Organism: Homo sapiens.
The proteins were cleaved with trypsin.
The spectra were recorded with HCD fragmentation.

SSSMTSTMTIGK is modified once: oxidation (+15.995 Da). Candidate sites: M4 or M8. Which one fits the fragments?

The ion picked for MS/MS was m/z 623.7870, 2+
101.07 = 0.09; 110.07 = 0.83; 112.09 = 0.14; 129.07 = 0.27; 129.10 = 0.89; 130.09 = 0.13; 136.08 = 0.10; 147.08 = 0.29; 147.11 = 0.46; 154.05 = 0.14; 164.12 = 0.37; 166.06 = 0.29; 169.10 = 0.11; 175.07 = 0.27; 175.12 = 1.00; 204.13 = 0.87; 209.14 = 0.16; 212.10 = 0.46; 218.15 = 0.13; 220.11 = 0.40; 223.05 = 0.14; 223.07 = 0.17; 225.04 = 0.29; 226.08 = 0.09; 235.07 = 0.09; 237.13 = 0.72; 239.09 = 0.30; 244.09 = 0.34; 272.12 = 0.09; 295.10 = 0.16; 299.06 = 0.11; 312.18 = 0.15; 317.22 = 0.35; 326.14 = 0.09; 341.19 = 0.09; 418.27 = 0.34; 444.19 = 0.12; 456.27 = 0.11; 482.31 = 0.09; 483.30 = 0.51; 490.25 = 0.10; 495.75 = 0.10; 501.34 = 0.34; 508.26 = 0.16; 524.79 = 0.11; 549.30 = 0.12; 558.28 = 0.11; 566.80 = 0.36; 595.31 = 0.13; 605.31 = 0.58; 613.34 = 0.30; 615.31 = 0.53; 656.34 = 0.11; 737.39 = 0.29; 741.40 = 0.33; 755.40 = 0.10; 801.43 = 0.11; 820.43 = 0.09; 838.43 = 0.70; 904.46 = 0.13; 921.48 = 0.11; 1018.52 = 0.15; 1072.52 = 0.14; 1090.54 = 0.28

Placement on M4 fits y5 at 549.30, y7 at 737.39 and y8 at 838.43; placement on M8 does not. The peptide is SSSM[Oxidation]TSTMTIGK, with the modification on M4.

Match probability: 0.99
Assigned peaks:
y1-H2O	129.10
y1-NH3	130.09
a2	147.08
y1	147.11
b2	175.07
y2	204.13
b3-H2O	244.09
y3	317.22
y4	418.27
y5	549.30
y7	737.39
y8-H2O	820.43
y8	838.43
y9-CH4SO	921.48
y10	1072.52